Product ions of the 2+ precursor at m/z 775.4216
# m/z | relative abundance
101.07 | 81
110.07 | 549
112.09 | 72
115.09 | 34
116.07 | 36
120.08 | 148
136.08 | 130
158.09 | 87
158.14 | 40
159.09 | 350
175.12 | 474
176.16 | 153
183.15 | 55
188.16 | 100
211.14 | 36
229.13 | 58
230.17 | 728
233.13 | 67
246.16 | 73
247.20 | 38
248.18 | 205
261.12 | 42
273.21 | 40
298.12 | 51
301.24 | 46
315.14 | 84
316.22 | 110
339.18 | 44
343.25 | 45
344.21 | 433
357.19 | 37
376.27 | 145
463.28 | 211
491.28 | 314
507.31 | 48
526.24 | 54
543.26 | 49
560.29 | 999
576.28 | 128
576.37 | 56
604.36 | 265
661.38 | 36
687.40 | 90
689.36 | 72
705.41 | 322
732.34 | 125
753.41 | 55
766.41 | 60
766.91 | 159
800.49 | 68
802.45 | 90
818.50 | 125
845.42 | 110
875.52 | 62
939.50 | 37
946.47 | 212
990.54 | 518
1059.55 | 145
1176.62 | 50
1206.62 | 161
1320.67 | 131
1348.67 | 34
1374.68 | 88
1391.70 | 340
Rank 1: (tmt)-NFLTIGDWQAR (99%)
Chemical formula: C68[13C]4H109N18[15N]O19
Calculated mass: 1548.8252 Da
Error: +2.2 ppm
Measured neutral mass: 1548.829 Da
Order not shown by the fragments: none
Peak annotations:
y4	560.29
whole tag	230.17
b7	990.54
y1	175.12
b1	344.21
immonium W	159.09
b4	705.41
b2	491.28
b3	604.36
y8	946.47
a2	463.28
y10	1206.62
prec-NH3++	766.91
immonium F	120.08
y9	1059.55
y6	732.34
b5	818.50
a1	316.22
y7	845.42
b4-H2O	687.40
y1-NH3	158.09
WQ internal	315.14
immonium Q	101.07
y2	246.16
immonium R-NH3	112.09
b5-H2O	800.49
b6	875.52
prec-H2O++	766.41
y2-NH3	229.13
a3	576.37
b8	1176.62
y4-NH3	543.26
y3-NH3	357.19

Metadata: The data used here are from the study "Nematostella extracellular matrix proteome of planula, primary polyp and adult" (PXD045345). The sample material stems from Nematostella vectensis. Sample conditions: material: decellularized mesoglea (extracellular matrix). The proteins had been digested by trypsin. The measurements were made on Q Exactive.